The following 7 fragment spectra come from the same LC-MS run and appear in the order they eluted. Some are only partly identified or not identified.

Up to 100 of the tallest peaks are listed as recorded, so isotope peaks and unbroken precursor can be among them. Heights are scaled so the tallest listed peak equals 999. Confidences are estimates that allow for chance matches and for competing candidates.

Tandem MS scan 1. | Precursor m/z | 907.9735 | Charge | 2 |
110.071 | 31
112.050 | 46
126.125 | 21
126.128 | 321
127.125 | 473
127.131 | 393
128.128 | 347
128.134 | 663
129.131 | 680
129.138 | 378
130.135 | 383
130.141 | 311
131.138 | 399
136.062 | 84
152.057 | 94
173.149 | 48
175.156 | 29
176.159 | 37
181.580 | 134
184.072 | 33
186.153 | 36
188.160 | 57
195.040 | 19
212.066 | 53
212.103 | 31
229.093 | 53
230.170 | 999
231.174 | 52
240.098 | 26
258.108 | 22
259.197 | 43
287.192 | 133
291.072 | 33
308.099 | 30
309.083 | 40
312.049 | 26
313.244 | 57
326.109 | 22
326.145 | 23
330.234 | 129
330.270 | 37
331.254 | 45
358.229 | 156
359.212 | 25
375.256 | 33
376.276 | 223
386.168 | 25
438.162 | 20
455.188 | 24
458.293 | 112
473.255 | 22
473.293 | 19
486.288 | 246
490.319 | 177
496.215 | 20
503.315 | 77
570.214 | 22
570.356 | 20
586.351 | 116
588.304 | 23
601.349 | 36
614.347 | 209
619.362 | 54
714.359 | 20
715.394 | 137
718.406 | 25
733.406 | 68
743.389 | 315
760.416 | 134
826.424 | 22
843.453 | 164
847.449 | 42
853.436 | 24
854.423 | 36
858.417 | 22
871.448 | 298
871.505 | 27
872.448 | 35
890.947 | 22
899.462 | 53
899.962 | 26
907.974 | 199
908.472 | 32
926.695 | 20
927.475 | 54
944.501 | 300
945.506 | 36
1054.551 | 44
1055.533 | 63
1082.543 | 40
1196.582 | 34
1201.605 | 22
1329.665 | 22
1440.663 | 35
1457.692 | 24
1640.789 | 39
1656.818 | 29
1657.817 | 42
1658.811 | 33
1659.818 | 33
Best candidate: [+229.1629]-Y[+79.9663]NK[+229.1629]HDENK[+229.1629] (45%)
Labelled peaks: y1 +K[+229.1629] = 376.28 | y2 +N = 490.32 | y3 +E = 619.36 | y5 +HD = 871.45 | b3 +[+229.1629]-Y[+79.9663]NK[+229.1629] = 944.50 | b5 +HD = 1196.58 | y2-NH3 = 473.29 | y3-H2O = 601.35 | y5-H2O = 853.44 | y5-NH3 = 854.42 | b2-NH3 = 570.21 | b3-NH3 = 927.48 | parent-NH3^2 = 899.46 | parent^2 = 907.97 | imm. H = 110.07 | cleaved tag = 230.17 | reporter ion = 126.13 | reporter ion = 126.13 | reporter ion = 127.13 | reporter ion = 127.13 | reporter ion = 128.13 | reporter ion = 128.13 | reporter ion = 129.13 | reporter ion = 129.14 | reporter ion = 130.14 | reporter ion = 130.14 | reporter ion = 131.14 | cleaved tag 13C = 231.17 | y5 13C = 872.45 | parent-NH3^2 13C = 899.96 | parent^2 13C = 908.47 | b3 13C = 945.51

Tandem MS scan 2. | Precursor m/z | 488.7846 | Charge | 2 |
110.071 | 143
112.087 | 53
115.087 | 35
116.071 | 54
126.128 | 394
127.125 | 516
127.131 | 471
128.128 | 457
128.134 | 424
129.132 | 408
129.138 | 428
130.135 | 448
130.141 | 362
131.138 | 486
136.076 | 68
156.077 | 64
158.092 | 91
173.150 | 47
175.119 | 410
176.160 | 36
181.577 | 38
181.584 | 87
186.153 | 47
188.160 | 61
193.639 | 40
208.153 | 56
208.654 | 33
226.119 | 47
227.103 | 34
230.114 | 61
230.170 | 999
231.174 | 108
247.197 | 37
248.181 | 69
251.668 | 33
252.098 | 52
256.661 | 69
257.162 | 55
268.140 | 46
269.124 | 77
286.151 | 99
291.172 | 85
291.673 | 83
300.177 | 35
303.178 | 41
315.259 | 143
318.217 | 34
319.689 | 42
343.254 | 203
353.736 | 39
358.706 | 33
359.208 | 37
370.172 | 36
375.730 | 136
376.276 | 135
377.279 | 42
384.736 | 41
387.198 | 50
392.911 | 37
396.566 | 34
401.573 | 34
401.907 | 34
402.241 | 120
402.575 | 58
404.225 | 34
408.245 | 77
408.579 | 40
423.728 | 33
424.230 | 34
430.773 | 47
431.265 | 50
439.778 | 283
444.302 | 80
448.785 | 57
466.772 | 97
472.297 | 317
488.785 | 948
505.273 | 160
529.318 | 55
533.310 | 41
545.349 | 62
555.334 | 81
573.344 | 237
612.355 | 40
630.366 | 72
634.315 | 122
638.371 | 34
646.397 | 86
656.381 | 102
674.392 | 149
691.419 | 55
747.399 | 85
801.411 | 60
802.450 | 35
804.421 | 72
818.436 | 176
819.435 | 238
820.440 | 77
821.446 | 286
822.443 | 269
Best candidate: no peptide assigned

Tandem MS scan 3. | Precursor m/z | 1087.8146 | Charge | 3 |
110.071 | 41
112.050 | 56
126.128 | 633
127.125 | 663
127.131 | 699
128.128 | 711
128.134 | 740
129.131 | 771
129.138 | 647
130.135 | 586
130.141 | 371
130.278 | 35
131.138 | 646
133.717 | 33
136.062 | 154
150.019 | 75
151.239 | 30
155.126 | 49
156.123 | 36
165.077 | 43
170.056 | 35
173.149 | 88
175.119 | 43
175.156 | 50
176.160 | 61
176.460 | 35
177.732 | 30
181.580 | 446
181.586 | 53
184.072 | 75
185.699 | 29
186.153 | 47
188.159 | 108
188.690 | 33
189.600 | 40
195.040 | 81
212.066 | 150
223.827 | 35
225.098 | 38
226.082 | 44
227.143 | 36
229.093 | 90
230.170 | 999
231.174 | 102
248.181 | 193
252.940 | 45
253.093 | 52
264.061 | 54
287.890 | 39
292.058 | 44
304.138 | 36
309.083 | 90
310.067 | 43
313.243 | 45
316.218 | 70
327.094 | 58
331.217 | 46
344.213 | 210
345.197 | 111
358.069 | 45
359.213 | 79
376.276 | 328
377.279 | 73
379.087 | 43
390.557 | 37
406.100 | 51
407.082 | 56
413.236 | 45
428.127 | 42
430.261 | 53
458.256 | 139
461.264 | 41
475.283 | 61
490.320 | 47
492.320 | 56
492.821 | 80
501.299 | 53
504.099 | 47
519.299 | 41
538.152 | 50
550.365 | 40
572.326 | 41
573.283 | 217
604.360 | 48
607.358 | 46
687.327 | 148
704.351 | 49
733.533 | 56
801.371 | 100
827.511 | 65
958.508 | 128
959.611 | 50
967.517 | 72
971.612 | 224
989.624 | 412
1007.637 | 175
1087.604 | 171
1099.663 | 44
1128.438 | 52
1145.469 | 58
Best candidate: not identified

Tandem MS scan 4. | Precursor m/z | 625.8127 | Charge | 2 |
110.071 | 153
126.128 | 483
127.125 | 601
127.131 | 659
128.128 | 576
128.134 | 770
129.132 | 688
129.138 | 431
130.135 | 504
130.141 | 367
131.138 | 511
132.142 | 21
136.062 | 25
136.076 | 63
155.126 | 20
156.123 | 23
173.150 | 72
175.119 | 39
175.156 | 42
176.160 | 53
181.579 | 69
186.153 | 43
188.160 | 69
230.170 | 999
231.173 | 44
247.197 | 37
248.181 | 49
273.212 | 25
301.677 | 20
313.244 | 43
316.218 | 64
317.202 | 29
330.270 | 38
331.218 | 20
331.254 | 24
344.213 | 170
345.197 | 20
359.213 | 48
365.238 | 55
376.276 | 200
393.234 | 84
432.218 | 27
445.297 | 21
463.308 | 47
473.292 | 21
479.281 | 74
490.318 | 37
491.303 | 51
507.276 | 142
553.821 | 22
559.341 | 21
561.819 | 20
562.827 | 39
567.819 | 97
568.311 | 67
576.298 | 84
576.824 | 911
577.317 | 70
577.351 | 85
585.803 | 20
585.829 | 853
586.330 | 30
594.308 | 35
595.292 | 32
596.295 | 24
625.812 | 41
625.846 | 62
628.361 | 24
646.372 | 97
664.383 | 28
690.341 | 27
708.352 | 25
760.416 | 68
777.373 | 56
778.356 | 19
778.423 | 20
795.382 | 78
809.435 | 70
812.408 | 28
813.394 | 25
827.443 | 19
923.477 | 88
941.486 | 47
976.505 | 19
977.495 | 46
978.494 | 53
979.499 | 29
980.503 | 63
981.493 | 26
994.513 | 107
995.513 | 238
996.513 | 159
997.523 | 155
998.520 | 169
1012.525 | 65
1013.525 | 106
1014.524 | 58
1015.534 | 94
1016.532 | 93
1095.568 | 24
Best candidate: [+229.1629]-YGS[+79.9663]GGGSK[+229.1629] (55%); [+229.1629]-YGSGGGS[+79.9663]K[+229.1629] (5%)
Same sequence; the site is what is uncertain.
Labelled peaks, taking the likeliest candidate: y1 +K[+229.1629] = 376.28 | y2 +S = 463.31 | y4 +GG = 577.35 | b1 +[+229.1629]-Y = 393.23 | y2-H2O = 445.30 | y4-H2O = 559.34 | y7-H3PO4 = 760.42 | b4-H3PO4 = 576.30 | b6-H3PO4 = 690.34 | b7-H3PO4 = 777.37 | a1 = 365.24 | parent-H3PO4^2 = 576.82 | parent^2 = 625.81 | imm. Y = 136.08 | cleaved tag = 230.17 | reporter ion = 126.13 | reporter ion = 127.13 | reporter ion = 127.13 | reporter ion = 128.13 | reporter ion = 128.13 | reporter ion = 129.13 | reporter ion = 129.14 | reporter ion = 130.14 | reporter ion = 130.14 | reporter ion = 131.14 | reporter ion 13C = 132.14 | cleaved tag 13C = 231.17

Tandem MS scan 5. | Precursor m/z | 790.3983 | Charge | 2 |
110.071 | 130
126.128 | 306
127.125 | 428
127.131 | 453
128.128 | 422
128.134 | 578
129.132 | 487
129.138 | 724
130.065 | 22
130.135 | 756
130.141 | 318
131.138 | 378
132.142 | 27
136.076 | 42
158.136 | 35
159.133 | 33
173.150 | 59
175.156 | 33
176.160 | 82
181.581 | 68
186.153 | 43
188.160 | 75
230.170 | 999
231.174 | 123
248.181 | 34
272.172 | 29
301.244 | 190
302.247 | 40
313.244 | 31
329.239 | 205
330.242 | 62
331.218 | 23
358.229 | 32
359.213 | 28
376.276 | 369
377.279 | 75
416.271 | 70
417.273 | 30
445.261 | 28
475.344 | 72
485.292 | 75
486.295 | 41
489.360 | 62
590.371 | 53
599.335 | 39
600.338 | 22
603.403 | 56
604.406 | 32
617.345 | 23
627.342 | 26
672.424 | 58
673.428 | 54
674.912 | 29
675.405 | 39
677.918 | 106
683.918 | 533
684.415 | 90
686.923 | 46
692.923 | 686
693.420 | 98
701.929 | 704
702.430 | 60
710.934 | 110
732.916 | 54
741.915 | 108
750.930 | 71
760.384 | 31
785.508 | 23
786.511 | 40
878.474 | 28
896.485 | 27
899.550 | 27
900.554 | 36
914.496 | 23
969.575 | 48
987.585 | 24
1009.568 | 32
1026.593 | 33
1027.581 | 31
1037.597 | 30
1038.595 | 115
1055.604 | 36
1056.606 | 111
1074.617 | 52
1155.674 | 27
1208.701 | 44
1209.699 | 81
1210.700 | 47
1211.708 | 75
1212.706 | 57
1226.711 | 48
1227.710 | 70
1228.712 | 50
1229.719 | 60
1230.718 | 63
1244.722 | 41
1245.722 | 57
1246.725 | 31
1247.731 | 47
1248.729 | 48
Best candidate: [+229.1629]-VSS[+79.9663]NLS[+79.9663]NIK[+229.1629] (30%)
Labelled peaks: y1 +K[+229.1629] = 376.28 | y2 +I = 489.36 | y3 +N = 603.40 | b1 +[+229.1629]-V = 329.24 | b2 +S = 416.27 | y4-H3PO4 = 672.42 | y5-H3PO4 = 785.51 | y6-H3PO4 = 899.55 | b3-H3PO4 = 485.29 | b4-H3PO4 = 599.34 | a1 = 301.24 | cleaved tag = 230.17 | reporter ion = 126.13 | reporter ion = 127.13 | reporter ion = 127.13 | reporter ion = 128.13 | reporter ion = 128.13 | reporter ion = 129.13 | reporter ion = 129.14 | reporter ion = 130.14 | reporter ion = 130.14 | reporter ion = 131.14 | reporter ion 13C = 132.14 | cleaved tag 13C = 231.17 | a1 13C = 302.25 | b1 13C = 330.24 | y1 13C = 377.28 | b2 13C = 417.27 | b3-H3PO4 13C = 486.30 | b4-H3PO4 13C = 600.34 | y3 13C = 604.41

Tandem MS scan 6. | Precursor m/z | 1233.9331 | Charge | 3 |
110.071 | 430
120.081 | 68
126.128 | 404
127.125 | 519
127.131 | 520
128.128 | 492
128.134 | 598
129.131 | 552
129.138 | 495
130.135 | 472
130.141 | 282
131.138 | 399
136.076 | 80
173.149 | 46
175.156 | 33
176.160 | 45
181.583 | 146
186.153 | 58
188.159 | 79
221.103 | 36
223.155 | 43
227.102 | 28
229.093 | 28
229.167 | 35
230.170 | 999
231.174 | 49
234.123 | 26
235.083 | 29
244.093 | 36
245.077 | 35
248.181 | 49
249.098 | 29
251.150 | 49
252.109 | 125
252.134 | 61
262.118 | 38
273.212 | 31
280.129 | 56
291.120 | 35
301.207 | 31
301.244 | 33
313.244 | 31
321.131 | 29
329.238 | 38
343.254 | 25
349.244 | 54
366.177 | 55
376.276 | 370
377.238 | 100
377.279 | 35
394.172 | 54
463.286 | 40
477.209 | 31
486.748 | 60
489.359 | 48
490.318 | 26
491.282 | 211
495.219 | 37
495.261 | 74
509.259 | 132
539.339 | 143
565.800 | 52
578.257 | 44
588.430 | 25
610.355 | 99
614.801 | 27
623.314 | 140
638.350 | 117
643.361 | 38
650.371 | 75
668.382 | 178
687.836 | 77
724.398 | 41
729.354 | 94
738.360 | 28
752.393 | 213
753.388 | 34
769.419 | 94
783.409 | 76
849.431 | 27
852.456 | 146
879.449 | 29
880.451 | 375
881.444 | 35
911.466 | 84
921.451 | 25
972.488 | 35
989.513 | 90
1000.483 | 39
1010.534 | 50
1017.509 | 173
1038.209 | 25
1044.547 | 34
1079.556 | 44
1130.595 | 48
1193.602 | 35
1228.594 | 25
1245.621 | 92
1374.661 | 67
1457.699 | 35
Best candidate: not identified

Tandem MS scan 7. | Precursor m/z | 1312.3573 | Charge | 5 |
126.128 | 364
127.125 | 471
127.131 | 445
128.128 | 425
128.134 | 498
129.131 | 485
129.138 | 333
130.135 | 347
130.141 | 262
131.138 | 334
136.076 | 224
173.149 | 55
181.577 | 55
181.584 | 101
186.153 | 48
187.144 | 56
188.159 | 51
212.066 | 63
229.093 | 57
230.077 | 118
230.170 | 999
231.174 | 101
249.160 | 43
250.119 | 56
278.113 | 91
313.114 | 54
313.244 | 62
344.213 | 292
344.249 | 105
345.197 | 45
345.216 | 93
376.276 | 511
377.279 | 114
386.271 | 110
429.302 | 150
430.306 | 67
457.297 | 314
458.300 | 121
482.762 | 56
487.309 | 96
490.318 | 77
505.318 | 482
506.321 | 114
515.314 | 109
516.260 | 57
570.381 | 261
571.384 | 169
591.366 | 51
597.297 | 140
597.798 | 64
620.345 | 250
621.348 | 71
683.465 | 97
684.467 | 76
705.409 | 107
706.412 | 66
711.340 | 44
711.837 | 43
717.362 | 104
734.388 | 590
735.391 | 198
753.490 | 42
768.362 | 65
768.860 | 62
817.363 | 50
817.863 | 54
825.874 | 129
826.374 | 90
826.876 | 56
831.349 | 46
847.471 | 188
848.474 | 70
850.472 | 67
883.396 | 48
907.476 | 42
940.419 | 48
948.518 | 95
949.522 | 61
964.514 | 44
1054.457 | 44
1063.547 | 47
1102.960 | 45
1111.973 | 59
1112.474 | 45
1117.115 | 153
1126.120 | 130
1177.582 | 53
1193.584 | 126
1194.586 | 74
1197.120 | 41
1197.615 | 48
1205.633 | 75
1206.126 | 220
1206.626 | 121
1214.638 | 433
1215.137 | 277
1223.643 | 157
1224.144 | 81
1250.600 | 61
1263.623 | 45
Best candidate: none found

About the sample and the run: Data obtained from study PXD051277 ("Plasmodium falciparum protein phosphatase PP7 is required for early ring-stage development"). The sample was sourced from Plasmodium falciparum 3D7. Conditions of this sample: strain: 3D7 DiCre PP7-HA:loxP; material: schizonts (saponin-lysed parasite pellet); medium: RPMI 1640 with Albumax II in human erythrocytes; extract: SMOAC phosphopeptide enrichment, basic reversed-phase fractionation; tmt channels: vehicle (DMSO) vs rapamycin-induced PP7 disruption, 5 each; fraction: fraction 4. Digestion protease: trypsin. Spectra were recorded on Orbitrap Eclipse using HCD fragmentation.